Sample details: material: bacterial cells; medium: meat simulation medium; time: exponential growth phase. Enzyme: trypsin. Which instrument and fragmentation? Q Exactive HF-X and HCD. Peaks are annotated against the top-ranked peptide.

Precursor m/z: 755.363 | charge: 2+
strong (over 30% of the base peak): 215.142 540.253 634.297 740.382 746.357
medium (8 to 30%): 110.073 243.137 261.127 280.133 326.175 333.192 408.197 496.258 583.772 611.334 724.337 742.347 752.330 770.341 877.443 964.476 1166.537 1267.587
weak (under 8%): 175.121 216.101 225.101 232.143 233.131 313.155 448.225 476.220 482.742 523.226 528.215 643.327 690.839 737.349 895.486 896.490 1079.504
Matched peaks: y1 +R 175.12; y2 +G 232.14; y3 +T 333.19; y4 +Y 496.26; y5 +F 643.33; y6 +P 740.38; y7 +H 877.44; y8 +S 964.48; y8^2+ 482.74; y9 +D 1079.50; y9^2+ 540.25; y10 +S 1166.54; y10^2+ 583.77; y11 +T 1267.59; y11^2+ 634.30; y12^2+ +I 690.84; b2 +EI 243.14; b7 770.34; b3-18 326.18; b7-18 752.33; a2 215.14; a7 742.35; p-18^2+ 746.36; internal-SH 225.10; internal-PFY 408.20; imm H 110.07
What it could be:
  EITSDSHPFYTGR - high, 99%
Mods: none
Molecular formula: C66H96N18O23
Calculated monoisotopic mass: 1508.6896 Da
Intensity explained: 82%
Backbone bonds with an ion: 12 of 12
Neutral mass: 1508.711 Da
Stretches of unproven order: none